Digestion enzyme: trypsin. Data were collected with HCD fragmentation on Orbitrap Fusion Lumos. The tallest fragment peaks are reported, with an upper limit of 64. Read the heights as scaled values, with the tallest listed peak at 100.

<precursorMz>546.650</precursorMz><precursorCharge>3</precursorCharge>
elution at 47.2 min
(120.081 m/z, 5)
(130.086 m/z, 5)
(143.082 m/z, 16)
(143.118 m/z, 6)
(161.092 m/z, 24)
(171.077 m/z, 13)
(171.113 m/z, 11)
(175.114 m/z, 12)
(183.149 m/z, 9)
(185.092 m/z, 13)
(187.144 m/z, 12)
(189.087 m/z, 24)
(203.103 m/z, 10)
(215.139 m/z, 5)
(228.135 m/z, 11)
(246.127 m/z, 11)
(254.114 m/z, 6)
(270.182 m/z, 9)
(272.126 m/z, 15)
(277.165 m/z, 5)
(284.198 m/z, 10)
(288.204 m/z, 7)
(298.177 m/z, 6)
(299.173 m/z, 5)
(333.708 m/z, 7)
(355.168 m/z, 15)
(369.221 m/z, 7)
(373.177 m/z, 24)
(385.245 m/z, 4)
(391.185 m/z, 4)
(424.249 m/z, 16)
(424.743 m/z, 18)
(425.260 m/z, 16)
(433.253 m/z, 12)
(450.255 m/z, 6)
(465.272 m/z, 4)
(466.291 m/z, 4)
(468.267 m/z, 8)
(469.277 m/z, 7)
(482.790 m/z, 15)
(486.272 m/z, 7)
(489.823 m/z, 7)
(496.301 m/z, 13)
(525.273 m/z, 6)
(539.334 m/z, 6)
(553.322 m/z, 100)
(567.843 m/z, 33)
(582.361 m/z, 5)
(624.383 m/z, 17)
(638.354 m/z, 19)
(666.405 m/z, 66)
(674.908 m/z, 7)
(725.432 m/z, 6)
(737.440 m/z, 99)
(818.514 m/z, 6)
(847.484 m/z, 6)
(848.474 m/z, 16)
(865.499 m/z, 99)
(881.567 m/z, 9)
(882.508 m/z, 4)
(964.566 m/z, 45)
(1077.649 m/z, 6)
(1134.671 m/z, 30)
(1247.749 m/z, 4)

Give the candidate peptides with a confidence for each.
STTTIGLVQALGAHLR
Confidence in the match: secure
Alternative assignments: nothing close

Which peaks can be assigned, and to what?
  143.118 int(IG-CO)
  161.092 a(2)
  171.077 b(2)-H2O
  171.113 int(IG)
  185.092 int(TT-H2O)
  187.144 int(TI-CO)
  189.087 b(2)
  203.103 int(TT)
  215.139 int(TI)
  228.135 int(VQ)
  270.182 int(GLV)
  272.126 b(3)-H2O
  277.165 y(5)(2+)
  284.198 int(IGL)
  288.204 y(2)
  299.173 int(VQA)
  333.708 y(6)(2+)
  369.221 y(7)(2+)
  373.177 b(4)-H2O
  385.245 int(TIGL)
  391.185 b(4)
  424.743 y(8)-NH3(2+)
  425.260 y(3)
  433.253 y(8)(2+)
  482.790 y(9)(2+)
  496.301 y(4)
  539.334 y(10)(2+)
  553.322 y(5)
  567.843 y(11)(2+)
  624.383 y(12)(2+)
  666.405 y(6)
  674.908 y(13)(2+)
  725.432 y(14)(2+)
  737.440 y(7)
  848.474 y(8)-NH3
  865.499 y(8)
  964.566 y(9)
  1077.649 y(10)
  1134.671 y(11)
  1247.749 y(12)

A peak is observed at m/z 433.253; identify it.
m/z 433.253 is labelled y(8)(2+), which refers to the last 8 residues (QALGAHLR), charge 2+.

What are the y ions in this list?
y2, y3, y4, y5, y6, y7, y8, y9, y10, y11, y12, y13 and y14.

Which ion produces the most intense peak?
The ion observed at m/z 553.322 is y(5). It represents the last 5 residues (GAHLR), charge 1+.

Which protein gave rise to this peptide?
C-1-tetrahydrofolate synthase, cytoplasmic (Mthfd1, Q922D8), residues 387 to 402.